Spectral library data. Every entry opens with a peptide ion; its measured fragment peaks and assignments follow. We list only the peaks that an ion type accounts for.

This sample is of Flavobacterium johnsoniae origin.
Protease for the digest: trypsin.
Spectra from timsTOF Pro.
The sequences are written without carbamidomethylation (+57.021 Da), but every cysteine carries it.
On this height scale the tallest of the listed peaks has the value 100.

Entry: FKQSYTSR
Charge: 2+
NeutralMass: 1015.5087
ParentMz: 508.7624
276.172 3 b2 / 386.213 2 b3-H2O /
404.231 5 b3 / 500.255 7 p-NH3(2+) /
526.262 10 y4 / 595.284 2 y5-H2O /
613.296 35 y5 / 723.351 5 y6-H2O /
724.331 20 y6-NH3 / 738.343 2 b6-NH3 /
741.352 100 y6 / 869.448 7 y7
Match confidence: 98%

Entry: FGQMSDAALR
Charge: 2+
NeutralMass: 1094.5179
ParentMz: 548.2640
205.098 3 b2 / 271.174 4 y2-NH3 /
288.202 3 y2 / 333.160 29 b3 /
359.242 14 y3 / 430.281 24 y4 /
437.210 3 y8-H2O(2+) / 446.220 11 y8(2+) /
447.172 3 b4-NH3 / 539.266 4 p-H2O(2+) /
545.306 36 y5 / 614.325 6 y6-H2O /
632.340 87 y6 / 763.373 100 y7 /
873.428 2 y8-H2O / 891.424 4 y8 /
931.425 18 y9-NH3 / 948.470 29 y9 /
1095.529 14 p
Match confidence: 99%

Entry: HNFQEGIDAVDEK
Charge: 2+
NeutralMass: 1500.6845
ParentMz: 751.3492
252.108 1 b2 / 276.156 1 y2 /
391.181 2 y3 / 561.291 2 y5 /
676.315 2 y6 / 742.833 1 p-NH3(2+) /
826.386 2 b7 / 846.418 2 y8 /
941.417 3 b8 / 1012.458 1 b9 /
1226.542 2 b11 / 1250.592 1 y11 /
1364.631 2 y12 / 1501.696 100 p
Match confidence: 99%